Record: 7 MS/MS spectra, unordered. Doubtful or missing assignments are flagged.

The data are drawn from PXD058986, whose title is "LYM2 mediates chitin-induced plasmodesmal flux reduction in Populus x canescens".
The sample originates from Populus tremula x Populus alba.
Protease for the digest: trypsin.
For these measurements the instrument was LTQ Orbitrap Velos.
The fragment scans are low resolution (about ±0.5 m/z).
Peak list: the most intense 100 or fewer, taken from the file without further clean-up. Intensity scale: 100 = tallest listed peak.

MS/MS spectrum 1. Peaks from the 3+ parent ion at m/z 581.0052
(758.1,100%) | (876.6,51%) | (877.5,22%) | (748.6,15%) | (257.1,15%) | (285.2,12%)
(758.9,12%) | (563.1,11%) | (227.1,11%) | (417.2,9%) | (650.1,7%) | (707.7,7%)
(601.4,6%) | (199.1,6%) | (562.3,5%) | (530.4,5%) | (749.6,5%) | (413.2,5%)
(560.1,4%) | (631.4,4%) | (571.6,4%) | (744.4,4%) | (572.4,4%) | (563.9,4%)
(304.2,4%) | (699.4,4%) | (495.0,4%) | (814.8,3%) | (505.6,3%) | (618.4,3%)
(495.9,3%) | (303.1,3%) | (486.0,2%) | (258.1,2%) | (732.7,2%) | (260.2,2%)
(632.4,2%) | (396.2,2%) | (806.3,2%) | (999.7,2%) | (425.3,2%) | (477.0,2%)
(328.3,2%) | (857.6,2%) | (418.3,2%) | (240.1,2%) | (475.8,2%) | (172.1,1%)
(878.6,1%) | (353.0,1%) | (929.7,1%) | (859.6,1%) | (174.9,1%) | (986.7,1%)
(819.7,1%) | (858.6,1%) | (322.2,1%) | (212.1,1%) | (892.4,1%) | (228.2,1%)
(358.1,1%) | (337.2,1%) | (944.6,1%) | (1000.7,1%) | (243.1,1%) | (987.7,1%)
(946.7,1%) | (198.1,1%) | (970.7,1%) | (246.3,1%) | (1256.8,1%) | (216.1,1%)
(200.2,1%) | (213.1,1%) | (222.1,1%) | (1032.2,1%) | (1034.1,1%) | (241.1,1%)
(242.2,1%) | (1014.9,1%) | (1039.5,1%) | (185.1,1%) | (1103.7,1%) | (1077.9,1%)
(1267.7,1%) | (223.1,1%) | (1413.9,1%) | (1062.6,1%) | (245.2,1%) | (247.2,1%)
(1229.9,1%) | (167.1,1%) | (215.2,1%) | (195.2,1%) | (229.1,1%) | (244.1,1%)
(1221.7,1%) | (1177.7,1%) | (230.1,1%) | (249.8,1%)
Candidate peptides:
#1 IITN(+0.98)SIKPELLEELK, 0.95
Mods: deamidation on N4
Precursor mass error: +1.0 ppm
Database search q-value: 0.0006
Interpreted peaks: [(199.1, "a2"), (227.1, "b2"), (260.2, "y2"), (486.0, "y8++"), (530.4, "b5"), (631.4, "y5"), (632.4, "y5 isotope"), (650.1, "y11++"), (707.7, "y12++"), (744.4, "y6"), (758.1, "y13++"), (814.8, "y14++")]

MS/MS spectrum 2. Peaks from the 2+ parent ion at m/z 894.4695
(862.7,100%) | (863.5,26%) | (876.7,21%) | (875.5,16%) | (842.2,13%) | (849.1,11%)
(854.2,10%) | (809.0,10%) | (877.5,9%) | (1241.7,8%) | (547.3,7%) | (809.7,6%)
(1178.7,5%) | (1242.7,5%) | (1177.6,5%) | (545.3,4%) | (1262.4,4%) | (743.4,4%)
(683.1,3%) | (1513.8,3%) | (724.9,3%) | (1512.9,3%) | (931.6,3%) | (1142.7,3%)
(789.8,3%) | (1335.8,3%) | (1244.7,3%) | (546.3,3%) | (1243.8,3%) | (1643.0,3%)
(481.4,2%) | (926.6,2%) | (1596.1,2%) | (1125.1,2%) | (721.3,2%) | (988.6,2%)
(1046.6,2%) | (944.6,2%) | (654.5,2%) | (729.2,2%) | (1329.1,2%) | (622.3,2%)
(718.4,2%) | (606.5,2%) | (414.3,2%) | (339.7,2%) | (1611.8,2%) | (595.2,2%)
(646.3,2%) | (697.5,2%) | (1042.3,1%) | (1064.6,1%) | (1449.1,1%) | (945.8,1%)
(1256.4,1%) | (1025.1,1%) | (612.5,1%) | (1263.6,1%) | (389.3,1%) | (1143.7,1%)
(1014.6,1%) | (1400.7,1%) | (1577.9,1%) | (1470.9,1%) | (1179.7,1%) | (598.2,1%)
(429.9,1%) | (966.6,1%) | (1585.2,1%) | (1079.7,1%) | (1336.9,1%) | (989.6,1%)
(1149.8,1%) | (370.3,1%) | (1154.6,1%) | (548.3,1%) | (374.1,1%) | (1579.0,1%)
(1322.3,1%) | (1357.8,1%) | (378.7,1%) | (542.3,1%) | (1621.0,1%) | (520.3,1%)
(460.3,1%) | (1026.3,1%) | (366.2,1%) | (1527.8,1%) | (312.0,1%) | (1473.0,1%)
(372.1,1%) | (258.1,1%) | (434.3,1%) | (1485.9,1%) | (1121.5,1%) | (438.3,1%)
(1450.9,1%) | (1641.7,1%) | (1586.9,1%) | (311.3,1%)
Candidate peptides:
#1 M(+15.99)R(+14.02)INPTTSGPGVSALEK, 0.40
Interpreted peaks: [(545.3, "b4"), (547.3, "y5"), (548.3, "y5 isotope"), (743.4, "b6"), (926.6, "y10-H2O"), (931.6, "b8"), (1142.7, "b11"), (1143.7, "b11 isotope"), (1241.7, "b12"), (1242.7, "b12 isotope"), (1512.9, "b15"), (1513.8, "b15 isotope")]

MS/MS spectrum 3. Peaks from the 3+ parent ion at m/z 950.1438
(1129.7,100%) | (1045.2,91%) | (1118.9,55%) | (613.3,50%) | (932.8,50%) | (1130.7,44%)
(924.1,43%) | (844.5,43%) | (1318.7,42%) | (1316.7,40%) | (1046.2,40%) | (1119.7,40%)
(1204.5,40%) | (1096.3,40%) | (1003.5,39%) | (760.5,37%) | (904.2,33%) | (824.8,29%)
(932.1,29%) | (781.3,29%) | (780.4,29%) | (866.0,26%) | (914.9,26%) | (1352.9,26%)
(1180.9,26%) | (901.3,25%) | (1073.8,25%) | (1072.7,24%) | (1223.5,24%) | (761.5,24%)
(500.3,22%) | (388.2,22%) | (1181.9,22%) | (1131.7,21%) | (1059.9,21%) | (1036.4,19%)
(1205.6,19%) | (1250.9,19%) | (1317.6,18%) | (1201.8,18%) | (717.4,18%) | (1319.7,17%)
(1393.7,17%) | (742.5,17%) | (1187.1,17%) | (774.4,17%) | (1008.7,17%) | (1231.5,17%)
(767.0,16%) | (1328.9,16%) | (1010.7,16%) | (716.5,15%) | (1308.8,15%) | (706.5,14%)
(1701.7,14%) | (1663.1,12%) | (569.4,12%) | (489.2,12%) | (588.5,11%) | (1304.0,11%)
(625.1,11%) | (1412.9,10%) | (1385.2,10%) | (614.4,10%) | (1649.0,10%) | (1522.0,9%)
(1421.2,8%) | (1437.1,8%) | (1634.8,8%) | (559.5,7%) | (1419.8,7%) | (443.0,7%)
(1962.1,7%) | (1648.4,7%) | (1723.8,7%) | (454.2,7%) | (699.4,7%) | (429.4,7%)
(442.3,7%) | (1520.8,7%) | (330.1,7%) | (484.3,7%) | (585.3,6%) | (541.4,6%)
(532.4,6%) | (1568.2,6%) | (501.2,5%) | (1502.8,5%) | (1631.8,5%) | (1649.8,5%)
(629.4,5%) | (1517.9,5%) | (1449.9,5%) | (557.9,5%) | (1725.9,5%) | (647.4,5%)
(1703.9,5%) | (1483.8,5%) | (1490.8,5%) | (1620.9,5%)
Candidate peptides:
#1 AAEEVIFGE(+57.02)SEVTTGAAGDLQQVTGLAK, 0.65
#2 AAEEVIFGESE(+57.02)VTTGAAGDLQQVTGLAK, 0.05
The doubt is over which residue is modified.
Interpreted peaks, assuming the first: [(388.2, "y4"), (489.2, "y5"), (500.3, "b5"), (501.2, "b5 isotope"), (585.3, "a6"), (588.5, "y6"), (613.3, "b6"), (614.4, "b6 isotope"), (699.4, "y7-NH3"), (706.5, "y15-H2O++"), (716.5, "y7"), (742.5, "b7-H2O"), (760.5, "b7"), (761.5, "b7 isotope"), (780.4, "b15-H2O++"), (824.8, "b16++"), (844.5, "y8"), (1003.5, "b9"), (1045.2, "y21++"), (1072.7, "y10"), (1118.9, "y22++"), (1129.7, "y11"), (1130.7, "y11 isotope"), (1180.9, "b23++"), (1231.5, "b24++"), (1250.9, "b25-H2O++"), (1318.7, "b12"), (1319.7, "b12 isotope"), (1328.9, "y14"), (1419.8, "b13"), (1520.8, "b14")]

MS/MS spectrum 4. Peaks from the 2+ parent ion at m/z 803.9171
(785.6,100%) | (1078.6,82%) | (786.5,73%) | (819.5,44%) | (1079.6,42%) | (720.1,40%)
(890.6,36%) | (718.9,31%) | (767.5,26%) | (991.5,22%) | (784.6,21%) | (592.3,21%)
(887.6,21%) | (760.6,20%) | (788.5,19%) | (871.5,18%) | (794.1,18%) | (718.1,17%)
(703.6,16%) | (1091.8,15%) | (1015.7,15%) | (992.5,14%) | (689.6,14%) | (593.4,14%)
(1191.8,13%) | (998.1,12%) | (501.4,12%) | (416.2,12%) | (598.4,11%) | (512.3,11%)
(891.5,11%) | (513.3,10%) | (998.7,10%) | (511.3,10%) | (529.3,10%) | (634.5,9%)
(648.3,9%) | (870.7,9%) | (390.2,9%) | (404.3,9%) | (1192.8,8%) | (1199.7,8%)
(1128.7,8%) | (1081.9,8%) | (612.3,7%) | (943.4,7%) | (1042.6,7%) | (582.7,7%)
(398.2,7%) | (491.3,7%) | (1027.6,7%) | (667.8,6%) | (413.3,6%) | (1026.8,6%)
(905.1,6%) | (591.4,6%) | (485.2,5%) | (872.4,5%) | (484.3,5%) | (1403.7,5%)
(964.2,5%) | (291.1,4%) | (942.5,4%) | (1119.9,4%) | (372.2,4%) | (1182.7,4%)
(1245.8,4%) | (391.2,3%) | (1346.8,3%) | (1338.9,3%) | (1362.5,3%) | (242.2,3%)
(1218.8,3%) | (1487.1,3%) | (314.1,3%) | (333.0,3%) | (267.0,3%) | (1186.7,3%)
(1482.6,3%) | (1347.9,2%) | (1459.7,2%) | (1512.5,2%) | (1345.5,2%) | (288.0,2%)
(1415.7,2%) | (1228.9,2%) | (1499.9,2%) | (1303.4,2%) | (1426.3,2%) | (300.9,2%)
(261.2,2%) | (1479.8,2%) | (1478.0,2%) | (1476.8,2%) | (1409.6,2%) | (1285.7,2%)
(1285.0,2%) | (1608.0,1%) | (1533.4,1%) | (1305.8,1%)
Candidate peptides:
#1 ISSQISTAVQTTGE(+57.02)K, 0.60
#2 ISSQISTAVQTTGEK(+57.02), 0.15
The doubt is over which residue is modified.
Interpreted peaks, assuming the first: [(372.2, "y3-H2O"), (390.2, "y3"), (416.2, "b4"), (491.3, "y4"), (501.4, "a5"), (511.3, "b5-H2O"), (512.3, "b5-NH3"), (529.3, "b5"), (592.3, "y5"), (598.4, "b6-H2O"), (788.5, "b8"), (819.5, "y7"), (887.6, "b9"), (890.6, "y8"), (891.5, "y8 isotope"), (991.5, "y9"), (992.5, "y9 isotope"), (1015.7, "b10"), (1078.6, "y10"), (1079.6, "y10 isotope"), (1191.8, "y11"), (1192.8, "y11 isotope"), (1199.7, "b12-H2O"), (1476.8, "y14-NH3"), (1478.0, "y14-NH3 isotope")]

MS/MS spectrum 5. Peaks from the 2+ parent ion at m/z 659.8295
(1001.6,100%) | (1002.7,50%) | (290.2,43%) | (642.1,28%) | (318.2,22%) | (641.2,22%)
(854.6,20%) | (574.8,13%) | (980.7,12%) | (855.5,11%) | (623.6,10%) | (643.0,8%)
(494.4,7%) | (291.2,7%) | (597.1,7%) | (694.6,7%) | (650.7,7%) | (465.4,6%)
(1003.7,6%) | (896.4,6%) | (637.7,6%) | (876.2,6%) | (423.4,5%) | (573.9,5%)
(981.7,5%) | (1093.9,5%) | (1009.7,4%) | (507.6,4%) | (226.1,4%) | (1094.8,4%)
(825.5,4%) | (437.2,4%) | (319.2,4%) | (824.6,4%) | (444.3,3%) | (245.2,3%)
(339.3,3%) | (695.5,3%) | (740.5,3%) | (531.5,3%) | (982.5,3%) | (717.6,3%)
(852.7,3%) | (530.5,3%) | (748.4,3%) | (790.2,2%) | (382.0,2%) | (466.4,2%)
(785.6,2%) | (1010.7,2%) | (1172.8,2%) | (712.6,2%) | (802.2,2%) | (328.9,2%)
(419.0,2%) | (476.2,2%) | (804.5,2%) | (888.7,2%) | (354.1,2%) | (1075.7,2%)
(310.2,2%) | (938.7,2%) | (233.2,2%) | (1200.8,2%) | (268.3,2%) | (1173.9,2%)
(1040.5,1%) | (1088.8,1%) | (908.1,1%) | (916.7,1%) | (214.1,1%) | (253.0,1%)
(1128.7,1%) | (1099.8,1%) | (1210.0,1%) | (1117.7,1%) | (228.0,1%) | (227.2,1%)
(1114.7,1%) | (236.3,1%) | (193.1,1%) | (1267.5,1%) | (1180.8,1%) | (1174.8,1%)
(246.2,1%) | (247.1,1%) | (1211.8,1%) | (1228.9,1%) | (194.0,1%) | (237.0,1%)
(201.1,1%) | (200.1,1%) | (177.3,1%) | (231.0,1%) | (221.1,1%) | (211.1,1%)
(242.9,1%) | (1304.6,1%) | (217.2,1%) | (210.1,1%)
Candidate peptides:
#1 (+57.02)-FLFC(+57.02)AEALYK, 0.70
Interpreted peaks: [(290.2, "a2"), (318.2, "b2"), (423.4, "y3"), (437.2, "a3"), (465.4, "b3"), (466.4, "b3 isotope"), (494.4, "y4"), (623.6, "y5"), (694.6, "y6"), (695.5, "y6 isotope"), (825.5, "b6"), (854.6, "y7"), (855.5, "y7 isotope"), (896.4, "b7"), (1001.6, "y8"), (1002.7, "y8 isotope"), (1009.7, "b8"), (1010.7, "b8 isotope"), (1172.8, "b9"), (1173.9, "b9 isotope")]

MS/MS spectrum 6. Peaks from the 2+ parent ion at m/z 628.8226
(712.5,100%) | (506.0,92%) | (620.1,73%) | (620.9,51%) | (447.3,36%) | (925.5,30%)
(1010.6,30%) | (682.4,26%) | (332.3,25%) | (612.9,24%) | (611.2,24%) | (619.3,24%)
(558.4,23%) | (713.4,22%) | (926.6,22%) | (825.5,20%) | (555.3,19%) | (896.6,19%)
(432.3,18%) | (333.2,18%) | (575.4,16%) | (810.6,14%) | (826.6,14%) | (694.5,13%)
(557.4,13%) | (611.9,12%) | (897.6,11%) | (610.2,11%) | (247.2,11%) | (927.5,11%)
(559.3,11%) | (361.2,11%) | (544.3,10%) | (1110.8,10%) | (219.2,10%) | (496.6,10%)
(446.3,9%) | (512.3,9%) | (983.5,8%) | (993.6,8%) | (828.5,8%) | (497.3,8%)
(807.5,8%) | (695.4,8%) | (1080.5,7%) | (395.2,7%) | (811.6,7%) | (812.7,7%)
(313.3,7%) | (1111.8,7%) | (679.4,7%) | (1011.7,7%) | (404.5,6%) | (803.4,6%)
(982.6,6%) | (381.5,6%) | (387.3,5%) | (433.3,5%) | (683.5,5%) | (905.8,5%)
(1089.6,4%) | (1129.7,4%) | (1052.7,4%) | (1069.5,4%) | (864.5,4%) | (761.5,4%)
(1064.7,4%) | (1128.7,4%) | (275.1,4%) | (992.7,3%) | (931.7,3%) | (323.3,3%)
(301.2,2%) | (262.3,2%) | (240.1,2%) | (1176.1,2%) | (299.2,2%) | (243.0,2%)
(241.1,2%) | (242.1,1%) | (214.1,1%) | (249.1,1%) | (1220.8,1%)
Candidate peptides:
#1 FVNALHQN(+0.98)GQK, 0.95
Mods: deamidation on N8
Precursor mass error: -0.2 ppm
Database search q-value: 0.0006
Interpreted peaks: [(219.2, "a2"), (247.2, "b2"), (275.1, "y2"), (332.3, "y3"), (361.2, "b3"), (432.3, "b4"), (433.3, "b4 isotope"), (447.3, "y4"), (506.0, "y9++"), (555.3, "y10++"), (558.4, "y5-NH3"), (559.3, "y5-NH3 isotope"), (575.4, "y5"), (620.1, "prec-H2O++"), (682.4, "b6"), (683.5, "b6 isotope"), (712.5, "y6"), (713.4, "y6 isotope"), (807.5, "y7-H2O"), (810.6, "b7"), (811.6, "b7 isotope"), (825.5, "y7"), (896.6, "y8"), (897.6, "y8 isotope"), (925.5, "b8"), (926.6, "b8 isotope"), (982.6, "b9"), (993.6, "y9-NH3"), (1010.6, "y9"), (1011.7, "y9 isotope")]

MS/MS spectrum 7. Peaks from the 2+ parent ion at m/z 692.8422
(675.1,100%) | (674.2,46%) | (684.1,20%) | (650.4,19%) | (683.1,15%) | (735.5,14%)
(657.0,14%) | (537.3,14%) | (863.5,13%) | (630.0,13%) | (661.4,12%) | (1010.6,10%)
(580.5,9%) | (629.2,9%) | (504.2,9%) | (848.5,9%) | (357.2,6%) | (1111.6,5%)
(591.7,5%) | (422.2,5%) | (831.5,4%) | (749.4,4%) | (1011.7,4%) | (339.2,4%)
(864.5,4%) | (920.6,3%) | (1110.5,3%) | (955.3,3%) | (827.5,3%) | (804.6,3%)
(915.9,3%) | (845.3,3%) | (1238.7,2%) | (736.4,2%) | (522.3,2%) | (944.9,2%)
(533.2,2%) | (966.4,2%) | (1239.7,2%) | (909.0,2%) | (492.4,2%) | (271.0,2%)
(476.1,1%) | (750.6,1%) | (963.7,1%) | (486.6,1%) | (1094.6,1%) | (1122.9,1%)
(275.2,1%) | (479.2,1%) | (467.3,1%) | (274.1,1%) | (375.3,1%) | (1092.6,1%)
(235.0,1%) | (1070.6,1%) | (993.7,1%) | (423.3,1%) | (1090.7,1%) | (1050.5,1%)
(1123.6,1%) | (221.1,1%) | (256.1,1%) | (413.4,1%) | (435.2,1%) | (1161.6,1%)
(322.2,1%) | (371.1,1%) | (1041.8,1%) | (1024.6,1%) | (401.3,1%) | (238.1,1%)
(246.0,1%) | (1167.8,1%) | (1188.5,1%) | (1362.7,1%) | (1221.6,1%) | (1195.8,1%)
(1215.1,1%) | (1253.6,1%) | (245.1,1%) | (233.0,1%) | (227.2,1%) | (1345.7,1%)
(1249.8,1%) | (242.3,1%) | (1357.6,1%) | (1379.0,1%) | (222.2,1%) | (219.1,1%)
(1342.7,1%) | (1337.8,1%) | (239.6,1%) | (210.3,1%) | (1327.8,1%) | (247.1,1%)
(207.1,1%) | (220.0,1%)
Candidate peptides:
#1 (+27.99)-GSTTFNVLDFGAK, 0.75
#2 GS(+27.99)TTFNVLDFGAK, 0.10
#3 GST(+27.99)TFNVLDFGAK, 0.05
The doubt is over which residue is modified.
Interpreted peaks, assuming the first: [(357.2, "b4-H2O"), (422.2, "y4"), (423.3, "y4 isotope"), (504.2, "b5-H2O"), (522.3, "b5"), (537.3, "y5"), (650.4, "y6"), (684.1, "prec-H2O++"), (735.5, "b7"), (736.4, "b7 isotope"), (749.4, "y7"), (750.6, "y7 isotope"), (831.5, "b8-NH3"), (848.5, "b8"), (863.5, "y8"), (864.5, "y8 isotope"), (1010.6, "y9"), (1011.7, "y9 isotope"), (1110.5, "b10"), (1111.6, "y10"), (1238.7, "b12"), (1239.7, "b12 isotope")]